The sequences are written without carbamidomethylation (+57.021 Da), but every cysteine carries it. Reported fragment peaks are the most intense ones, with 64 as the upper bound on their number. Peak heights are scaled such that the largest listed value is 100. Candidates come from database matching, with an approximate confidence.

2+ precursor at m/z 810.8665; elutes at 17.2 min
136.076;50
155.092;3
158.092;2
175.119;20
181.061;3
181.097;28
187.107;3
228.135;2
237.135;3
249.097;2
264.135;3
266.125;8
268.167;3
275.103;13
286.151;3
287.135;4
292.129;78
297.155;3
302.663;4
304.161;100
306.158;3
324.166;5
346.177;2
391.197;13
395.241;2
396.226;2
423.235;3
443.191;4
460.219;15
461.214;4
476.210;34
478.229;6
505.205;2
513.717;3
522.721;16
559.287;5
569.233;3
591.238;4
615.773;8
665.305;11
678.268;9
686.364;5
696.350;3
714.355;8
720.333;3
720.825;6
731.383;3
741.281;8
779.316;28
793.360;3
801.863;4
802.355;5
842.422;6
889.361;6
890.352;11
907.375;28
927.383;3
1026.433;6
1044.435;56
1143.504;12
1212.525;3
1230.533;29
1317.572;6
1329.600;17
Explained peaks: 175.119 -> y1 +R, 304.161 -> y2 +E, 476.210 -> y4 +GD, 591.238 -> y5 +D, 678.268 -> y6 +S, 779.316 -> y7 +T, 907.375 -> y8 +Q, 1044.435 -> y9 +H, 522.721 -> y9++, 1143.504 -> y10 +V, 1230.533 -> y11 +S, 615.773 -> y11++, 1329.600 -> y12 +V, 665.305 -> y12++, 292.129 -> b2 +YQ, 391.197 -> b3 +V, 478.229 -> b4 +S, 714.355 -> b6 +VH, 842.422 -> b7 +Q, 1317.572 -> b12, 158.092 -> y1-NH3, 286.151 -> y2-H2O, 287.135 -> y2-NH3, 889.361 -> y8-H2O, 890.352 -> y8-NH3, 1026.433 -> y9-H2O, 513.717 -> y9-H2O++, 1212.525 -> y11-H2O, 720.333 -> y13-H2O++, 720.825 -> y13-NH3++, 275.103 -> b2-NH3, 460.219 -> b4-H2O, 559.287 -> b5-H2O, 696.350 -> b6-H2O, 264.135 -> a2, 686.364 -> a6, 801.863 -> precursor-H2O++, 802.355 -> precursor-NH3++, 187.107 -> internal VS, 228.135 -> internal QV, 237.135 -> internal VH, 266.125 -> internal HQ, 306.158 -> internal SVH-H2O, 324.166 -> internal SVH, 423.235 -> internal VSVH, 136.076 -> imm Y
Peptide call: YQVSVHQTSDGDER - firm
Modified residues: none
Matched intensity: 89%
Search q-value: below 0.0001
Protein: Sodium/potassium-transporting ATPase subunit alpha (EmuJ_000342600, A0A068Y2K7)
Protein positions: 491-504
Species: Echinococcus multilocularis
Residues whose order the peaks leave open: Y1-Q2, G11-D12

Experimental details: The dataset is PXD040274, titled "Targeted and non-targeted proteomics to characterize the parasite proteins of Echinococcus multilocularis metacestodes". Sample from Echinococcus multilocularis. Conditions of this sample: material: metacestode vesicle tissue; method: nanoLC C18, Q Exactive, data-dependent label-free. Digestion was done with trypsin. The spectra were recorded with HCD fragmentation.